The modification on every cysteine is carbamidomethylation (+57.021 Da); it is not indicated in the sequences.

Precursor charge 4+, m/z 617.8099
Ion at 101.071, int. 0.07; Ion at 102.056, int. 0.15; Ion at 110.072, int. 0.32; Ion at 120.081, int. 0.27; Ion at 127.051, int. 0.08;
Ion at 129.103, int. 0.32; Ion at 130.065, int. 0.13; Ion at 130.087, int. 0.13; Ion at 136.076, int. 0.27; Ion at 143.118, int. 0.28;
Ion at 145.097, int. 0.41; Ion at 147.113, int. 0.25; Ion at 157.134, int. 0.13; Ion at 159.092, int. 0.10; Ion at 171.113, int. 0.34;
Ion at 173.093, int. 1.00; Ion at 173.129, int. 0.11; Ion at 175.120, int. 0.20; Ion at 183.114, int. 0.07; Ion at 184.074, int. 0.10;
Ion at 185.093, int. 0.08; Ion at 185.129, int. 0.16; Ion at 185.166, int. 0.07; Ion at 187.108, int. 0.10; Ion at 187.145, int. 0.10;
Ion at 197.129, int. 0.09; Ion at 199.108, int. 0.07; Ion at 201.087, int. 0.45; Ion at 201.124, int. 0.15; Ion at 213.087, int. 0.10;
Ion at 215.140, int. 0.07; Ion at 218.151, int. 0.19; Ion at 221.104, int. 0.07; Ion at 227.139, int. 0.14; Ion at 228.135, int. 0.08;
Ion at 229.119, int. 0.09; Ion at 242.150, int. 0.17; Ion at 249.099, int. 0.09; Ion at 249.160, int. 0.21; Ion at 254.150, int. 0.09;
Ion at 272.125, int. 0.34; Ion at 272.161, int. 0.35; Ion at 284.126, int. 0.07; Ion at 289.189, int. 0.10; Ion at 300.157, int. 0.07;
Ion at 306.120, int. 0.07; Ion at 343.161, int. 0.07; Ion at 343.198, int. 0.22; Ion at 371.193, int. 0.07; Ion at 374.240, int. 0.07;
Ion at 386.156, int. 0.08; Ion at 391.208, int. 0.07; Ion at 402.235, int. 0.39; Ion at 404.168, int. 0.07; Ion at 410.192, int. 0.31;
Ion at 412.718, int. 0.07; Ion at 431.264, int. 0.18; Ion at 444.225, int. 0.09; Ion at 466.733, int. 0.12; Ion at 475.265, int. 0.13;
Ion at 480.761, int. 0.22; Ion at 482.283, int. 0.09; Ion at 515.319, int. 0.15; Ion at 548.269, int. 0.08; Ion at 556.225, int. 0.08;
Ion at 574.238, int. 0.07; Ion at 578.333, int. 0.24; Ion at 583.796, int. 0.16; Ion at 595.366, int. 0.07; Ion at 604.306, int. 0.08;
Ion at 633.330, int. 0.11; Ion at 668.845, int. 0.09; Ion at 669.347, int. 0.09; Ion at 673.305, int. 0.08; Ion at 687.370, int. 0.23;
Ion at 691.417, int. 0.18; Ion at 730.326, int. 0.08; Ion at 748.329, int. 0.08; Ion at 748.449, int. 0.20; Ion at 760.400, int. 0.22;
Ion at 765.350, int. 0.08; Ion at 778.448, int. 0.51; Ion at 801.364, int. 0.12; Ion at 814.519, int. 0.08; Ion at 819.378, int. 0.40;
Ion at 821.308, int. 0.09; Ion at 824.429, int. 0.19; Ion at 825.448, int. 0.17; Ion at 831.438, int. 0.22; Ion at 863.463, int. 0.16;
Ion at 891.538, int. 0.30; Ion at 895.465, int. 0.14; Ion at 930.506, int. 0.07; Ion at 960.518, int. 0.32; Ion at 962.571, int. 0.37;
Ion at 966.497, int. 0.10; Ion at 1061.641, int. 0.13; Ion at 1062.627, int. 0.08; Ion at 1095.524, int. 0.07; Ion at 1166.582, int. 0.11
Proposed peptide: EHHSTVGAIAEAVAEAAHGDLPGTK
Posterior probability: 99%
Modified residues: none
Chemical formula: C105H166N32O37
Calculated mass: 2467.2092 Da
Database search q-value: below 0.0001
Protein match: Woronin sorting complex protein (wsc, U9W802)
Location: 5-29
Taxon: Neurospora crassa
Peak assignments:
102.056	a1+
110.072	imm. H
129.103	y1-H2O+
130.087	y1-NH3+
147.113	y1+
228.135	int VGA
242.150	int GAI
249.099	b2-H2O+
249.160	y5-H2O++
272.125	int AEA
300.157	int EAV
343.161	int AEAA
371.193	int AEAV
386.156	b3-H2O+
402.235	y4+
404.168	b3+
410.192	b8++
412.718	y8++
466.733	b9++
515.319	y5+
548.269	y11++
574.238	b5-H2O+
583.796	y12++
633.330	y13++
668.845	y14++
669.347	y14++ isotope
673.305	b6-H2O+
687.370	y7+
730.326	b7-H2O+
748.329	b7+
801.364	b8-H2O+
819.378	b8+
824.429	y8+
895.465	y9+
966.497	y10+
1166.582	y12+

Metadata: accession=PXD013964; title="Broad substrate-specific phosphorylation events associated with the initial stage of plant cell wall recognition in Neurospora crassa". The sample is from Neurospora crassa. Sample conditions: strain: FGSC 2489; genotype: wild type; medium: Vogel's salts, pre-grown on 2% sucrose; treatment: cellobiose; dose: 0.5%; time: 2 minute. Digested with trypsin. Measurements were performed with Q Exactive as the instrument.